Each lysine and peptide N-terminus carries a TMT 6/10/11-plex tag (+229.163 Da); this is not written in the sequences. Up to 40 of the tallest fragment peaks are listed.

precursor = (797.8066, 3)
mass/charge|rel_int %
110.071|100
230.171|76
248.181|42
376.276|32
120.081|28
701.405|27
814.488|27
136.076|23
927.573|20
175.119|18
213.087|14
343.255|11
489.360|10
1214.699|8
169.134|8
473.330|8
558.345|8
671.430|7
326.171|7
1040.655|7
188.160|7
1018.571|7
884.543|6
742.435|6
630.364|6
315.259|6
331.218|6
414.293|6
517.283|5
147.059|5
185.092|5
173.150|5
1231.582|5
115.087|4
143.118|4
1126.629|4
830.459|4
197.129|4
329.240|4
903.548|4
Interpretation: SAELALLLHPVDQANTLK (99%)
PTMs: only the fixed ones | Formula: C102[13C]8H185N25[15N]2O31 | Mass error: +1.7 ppm | Source protein: Bridge-like lipid transfer protein family member 3B (BLTP3B, A0JNW5) | Protein's organism: Homo sapiens | Order taken from the database: S1-E3, P10-V11, Q13-T16
Annotated peaks: {"376.276": "y1", "489.360": "y2", "903.548": "y6", "1018.571": "y7", "1214.699": "y9", "517.283": "b3", "630.364": "b4", "701.405": "b5", "814.488": "b6", "927.573": "b7", "1040.655": "b8", "169.134": "int PV-CO", "197.129": "int PV", "110.071": "imm(H)", "230.171": "intact tag"}

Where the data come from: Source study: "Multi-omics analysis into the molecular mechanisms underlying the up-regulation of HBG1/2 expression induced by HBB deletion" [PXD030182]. Sample source (organism): Homo sapiens. The study asks how homozygous knockout of HBB in the human erythroid progenitor cell line HUDEP2 leads to up-regulation of HBG1/2 (fetal globin). Wild-type and HBB-knockout cells (three biological replicates each) were compared by ATAC-seq, RNA-seq, TMT-labelled proteomics and TiO2-enriched phosphoproteomics. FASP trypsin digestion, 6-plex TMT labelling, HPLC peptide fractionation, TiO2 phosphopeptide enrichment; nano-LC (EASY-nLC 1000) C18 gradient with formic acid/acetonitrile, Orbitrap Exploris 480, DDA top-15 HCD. Sample details: strain: HUDEP2; material: cells; mixed conditions: wild type and HBB knockout. The peptides result from digestion with trypsin. Fragmentation mode: HCD.